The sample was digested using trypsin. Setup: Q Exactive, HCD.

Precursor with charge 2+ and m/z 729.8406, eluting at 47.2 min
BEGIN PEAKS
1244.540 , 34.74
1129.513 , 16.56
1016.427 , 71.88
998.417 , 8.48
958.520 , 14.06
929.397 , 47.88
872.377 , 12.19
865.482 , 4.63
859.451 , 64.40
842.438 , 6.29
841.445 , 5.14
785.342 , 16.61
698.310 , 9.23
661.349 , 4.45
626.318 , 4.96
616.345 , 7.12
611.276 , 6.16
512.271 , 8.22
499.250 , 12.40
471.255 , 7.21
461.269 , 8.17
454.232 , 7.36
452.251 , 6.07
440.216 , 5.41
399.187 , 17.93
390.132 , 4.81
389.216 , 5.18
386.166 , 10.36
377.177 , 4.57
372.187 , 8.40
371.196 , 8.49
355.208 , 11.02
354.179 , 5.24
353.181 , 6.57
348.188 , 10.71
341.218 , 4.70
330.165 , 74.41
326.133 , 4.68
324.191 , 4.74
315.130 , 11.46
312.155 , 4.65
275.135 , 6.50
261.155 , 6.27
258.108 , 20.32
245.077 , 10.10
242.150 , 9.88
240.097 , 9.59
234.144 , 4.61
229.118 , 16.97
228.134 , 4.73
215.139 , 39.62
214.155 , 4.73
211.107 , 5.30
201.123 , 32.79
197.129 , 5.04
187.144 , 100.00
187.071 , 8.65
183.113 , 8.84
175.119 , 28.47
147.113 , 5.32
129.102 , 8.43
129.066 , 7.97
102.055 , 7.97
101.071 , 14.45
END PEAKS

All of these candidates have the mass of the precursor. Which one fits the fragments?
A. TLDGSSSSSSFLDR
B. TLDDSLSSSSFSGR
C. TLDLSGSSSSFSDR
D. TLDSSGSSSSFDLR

The answer is C. Matched ions (b and y): 5 for A, 5 for B, 12 for C and 5 for D.

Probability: 99%
Peak labels:
y_1	175.119
LS-H2O internal	183.113
a_2	187.144
b_2-H2O	197.129
LS internal	201.123
b_2	215.139
LD internal	229.118
b_3-H2O	312.155
b_3	330.165
y_3	377.177
b_5-H2O	512.271
y_5	611.276
y_6	698.310
y_7	785.342
y_8	872.377
y_9	929.397
y_10-H2O	998.417
y_10	1016.427
y_11	1129.513
y_12	1244.540